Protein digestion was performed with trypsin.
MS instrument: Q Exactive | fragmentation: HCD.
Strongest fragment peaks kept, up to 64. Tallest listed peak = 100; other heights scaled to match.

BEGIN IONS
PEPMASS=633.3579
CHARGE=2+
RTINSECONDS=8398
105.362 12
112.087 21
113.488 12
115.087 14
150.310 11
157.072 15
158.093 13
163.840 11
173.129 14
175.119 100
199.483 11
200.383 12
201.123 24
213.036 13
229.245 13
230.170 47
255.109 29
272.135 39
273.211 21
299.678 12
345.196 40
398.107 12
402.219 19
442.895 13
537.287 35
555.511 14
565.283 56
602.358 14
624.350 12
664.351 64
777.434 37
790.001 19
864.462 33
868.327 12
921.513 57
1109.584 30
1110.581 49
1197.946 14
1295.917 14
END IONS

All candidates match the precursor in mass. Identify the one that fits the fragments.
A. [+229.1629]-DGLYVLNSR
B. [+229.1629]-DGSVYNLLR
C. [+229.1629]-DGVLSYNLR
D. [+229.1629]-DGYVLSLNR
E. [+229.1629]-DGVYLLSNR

[+229.1629]-DGYVLSLNR, candidate D.

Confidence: 0.99
Marked peaks: y1+ (175.119); y5+ (602.358); y8+ (921.513); b1+ (345.196); b2+ (402.219); b3+ (565.283); b4+ (664.351); b5+ (777.434); b6+ (864.462); y1-NH3+ (158.093); y2-NH3+ (272.135); a3+ (537.287); precursor-H2O++ (624.350); internal LS-CO (173.129); internal LS (201.123); R-NH3 immonium (112.087); whole tag (230.170)